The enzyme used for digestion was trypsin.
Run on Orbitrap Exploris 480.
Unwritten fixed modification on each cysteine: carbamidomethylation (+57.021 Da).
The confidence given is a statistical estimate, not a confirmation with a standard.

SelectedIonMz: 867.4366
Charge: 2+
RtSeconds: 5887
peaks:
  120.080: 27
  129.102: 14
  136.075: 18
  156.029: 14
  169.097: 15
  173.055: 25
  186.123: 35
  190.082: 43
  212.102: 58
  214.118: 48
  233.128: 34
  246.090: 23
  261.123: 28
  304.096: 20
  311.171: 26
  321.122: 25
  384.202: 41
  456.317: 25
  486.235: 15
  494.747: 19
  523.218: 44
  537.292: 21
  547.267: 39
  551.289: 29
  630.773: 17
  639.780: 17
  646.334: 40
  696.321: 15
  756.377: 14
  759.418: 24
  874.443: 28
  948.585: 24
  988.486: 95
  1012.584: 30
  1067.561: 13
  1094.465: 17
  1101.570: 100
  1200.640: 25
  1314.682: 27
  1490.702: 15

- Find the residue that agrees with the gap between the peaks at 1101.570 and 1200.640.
  Gap of 99.070 observed, consistent with residue mass 99.068 for valine (V).

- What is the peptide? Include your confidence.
  VFHYVLDNLVNVMNG
Match confidence: near certain, 99%

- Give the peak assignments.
  1101.570: b(9)
988.486: b(8)
214.118: int(VN)
190.082: y(2)
384.202: b(3)
646.334: b(5)
547.267: b(4)
186.123: int(VN-CO)
551.289: b(9)²⁺
874.443: b(7)
120.080: immonium F
1314.682: b(11)
1200.640: b(10)
321.122: y(3)
173.055: y(2)-NH3
759.418: b(6)
246.090: int(MN)
304.096: y(3)-NH3
494.747: b(8)²⁺
136.075: immonium Y
486.235: b(8)-NH3²⁺

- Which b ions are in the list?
  b3, b4, b5, b6, b7, b8, b9, b10 and b11.